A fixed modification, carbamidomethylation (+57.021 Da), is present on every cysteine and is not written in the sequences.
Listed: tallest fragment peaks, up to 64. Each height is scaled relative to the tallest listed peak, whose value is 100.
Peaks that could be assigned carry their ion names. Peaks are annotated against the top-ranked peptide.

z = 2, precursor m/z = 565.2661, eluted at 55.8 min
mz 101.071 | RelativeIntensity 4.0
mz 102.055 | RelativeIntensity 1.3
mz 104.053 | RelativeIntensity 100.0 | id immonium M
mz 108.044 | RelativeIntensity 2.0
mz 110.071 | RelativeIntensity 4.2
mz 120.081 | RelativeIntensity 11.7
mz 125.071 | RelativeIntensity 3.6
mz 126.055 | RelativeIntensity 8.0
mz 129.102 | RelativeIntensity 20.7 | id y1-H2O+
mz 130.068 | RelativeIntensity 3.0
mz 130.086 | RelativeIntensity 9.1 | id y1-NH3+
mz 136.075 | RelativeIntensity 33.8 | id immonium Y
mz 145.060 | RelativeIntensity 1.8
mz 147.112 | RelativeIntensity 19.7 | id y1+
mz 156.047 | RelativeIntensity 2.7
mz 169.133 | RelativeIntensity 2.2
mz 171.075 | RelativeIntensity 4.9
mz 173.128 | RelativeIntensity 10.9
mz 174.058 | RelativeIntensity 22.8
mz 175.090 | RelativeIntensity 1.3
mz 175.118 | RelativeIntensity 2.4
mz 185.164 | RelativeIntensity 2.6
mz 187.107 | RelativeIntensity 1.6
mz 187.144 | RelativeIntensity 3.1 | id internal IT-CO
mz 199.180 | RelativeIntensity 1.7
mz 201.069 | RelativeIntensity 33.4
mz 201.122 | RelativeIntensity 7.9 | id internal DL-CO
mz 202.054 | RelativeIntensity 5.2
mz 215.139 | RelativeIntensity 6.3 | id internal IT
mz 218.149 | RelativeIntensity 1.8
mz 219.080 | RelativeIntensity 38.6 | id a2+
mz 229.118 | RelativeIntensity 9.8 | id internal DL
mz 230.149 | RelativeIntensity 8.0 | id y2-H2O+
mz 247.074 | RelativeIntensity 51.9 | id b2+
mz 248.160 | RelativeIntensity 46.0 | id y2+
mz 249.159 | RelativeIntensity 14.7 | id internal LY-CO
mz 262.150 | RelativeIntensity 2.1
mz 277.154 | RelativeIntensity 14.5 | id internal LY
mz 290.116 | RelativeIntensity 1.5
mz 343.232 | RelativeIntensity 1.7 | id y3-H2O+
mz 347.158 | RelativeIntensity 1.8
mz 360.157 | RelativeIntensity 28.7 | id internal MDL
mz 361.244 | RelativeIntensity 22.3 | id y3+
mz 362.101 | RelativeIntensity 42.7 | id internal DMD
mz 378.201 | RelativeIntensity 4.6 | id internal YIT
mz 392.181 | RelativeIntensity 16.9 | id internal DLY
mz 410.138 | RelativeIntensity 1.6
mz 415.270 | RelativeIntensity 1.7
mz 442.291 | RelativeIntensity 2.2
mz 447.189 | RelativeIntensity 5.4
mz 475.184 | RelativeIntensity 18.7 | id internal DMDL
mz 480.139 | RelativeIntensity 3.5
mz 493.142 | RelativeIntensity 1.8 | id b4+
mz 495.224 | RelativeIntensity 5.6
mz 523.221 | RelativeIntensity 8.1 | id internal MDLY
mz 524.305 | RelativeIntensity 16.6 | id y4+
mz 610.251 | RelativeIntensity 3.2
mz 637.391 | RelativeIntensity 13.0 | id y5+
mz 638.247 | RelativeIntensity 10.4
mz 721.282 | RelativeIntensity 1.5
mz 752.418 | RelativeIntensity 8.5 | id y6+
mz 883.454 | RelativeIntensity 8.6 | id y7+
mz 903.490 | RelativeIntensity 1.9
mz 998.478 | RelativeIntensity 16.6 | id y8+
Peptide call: MDMDLYITK (almost certain, 99%)
Chemical formula: C49H80N10O16S2
Mass error: -1.7 ppm
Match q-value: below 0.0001
Source protein: Hemerythrin-like domain-containing protein (HMPREF9195_01117, A0AA87NMS1)
Position in protein: 1-9
Precursor neutral mass: 1128.518 Da
Order taken from the database: none

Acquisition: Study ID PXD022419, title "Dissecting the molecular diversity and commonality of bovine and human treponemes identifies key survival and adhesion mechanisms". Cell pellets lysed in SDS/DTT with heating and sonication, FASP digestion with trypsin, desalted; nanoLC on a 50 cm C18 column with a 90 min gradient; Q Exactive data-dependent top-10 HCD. Experimental condition: material: cell pellet. Enzyme: trypsin. Instrument = Q Exactive.